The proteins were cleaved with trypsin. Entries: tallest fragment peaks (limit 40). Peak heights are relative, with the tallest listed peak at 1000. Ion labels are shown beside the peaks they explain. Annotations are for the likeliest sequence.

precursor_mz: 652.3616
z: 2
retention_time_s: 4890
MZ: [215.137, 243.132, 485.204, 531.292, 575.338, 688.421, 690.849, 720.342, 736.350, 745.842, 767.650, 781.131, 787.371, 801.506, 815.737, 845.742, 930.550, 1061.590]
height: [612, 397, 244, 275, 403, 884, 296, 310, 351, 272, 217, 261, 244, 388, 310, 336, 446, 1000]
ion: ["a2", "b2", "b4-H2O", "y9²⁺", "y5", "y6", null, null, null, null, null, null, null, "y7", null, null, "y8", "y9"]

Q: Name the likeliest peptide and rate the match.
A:
#1 EIMEILSDLIK	secure, 99%